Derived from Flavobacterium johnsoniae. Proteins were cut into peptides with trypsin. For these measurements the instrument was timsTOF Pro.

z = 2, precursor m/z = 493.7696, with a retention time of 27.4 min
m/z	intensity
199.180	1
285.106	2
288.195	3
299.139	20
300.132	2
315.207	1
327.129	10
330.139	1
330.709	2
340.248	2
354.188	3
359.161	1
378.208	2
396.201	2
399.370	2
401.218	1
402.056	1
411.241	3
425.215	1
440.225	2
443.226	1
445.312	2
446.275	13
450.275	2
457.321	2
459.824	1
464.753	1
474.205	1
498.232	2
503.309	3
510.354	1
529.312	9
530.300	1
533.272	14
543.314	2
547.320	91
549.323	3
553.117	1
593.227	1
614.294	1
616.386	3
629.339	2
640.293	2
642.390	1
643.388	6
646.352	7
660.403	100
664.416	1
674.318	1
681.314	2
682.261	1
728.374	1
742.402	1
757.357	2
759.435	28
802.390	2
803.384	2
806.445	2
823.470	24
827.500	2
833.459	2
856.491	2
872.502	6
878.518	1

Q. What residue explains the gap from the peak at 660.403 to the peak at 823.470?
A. The spacing comes out at 163.067. That corresponds to tyrosine (Y), residue mass 163.063.

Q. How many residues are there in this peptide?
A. It contains 8 residues.

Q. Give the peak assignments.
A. 299.139 (a_2); 327.129 (b_2); 330.709 (y_6²⁺); 440.225 (b_3); 446.275 (y_4); 529.312 (y_5-H2O); 530.300 (y_5-NH3); 547.320 (y_5); 642.390 (y_6-H2O); 643.388 (y_6-NH3); 660.403 (y_6); 681.314 (b_6-H2O); 806.445 (y_7-NH3); 823.470 (y_7)

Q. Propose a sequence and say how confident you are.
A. YYITGTIR, very strong

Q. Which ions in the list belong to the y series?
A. y4, y5, y6 and y7.